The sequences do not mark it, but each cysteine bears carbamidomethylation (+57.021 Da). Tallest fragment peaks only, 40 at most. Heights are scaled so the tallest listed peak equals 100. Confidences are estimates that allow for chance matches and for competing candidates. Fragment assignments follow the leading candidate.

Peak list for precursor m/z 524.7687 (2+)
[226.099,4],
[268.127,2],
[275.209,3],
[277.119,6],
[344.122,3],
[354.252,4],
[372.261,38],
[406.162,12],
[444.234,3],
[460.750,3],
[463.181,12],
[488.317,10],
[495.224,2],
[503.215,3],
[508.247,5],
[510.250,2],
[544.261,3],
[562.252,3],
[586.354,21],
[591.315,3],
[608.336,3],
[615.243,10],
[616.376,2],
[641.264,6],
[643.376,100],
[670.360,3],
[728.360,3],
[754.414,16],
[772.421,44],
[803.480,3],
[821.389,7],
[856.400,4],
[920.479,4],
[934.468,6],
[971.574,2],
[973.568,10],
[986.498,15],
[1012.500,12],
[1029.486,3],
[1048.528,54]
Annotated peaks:
m/z 275.209: y2
m/z 277.119: b2
m/z 354.252: y3-H2O
m/z 372.261: y3
m/z 406.162: b3
m/z 463.181: b4
m/z 562.252: b5
m/z 586.354: y5
m/z 643.376: y6
m/z 754.414: y7-H2O
m/z 772.421: y7
m/z 1048.528: p
Plausible peptides:
* (+27.99)-TFEGVDPKK, high, 85%
Molecular formula: C47H73N11O16; Matched intensity: 70%; Cleavages seen: 6 of 8; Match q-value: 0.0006

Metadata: The material is from Mus musculus. The sample: extract: BONCAT-labelled protein enrichment (DBCO beads). enzyme=trypsin. Acquisition was done on timsTOF Pro.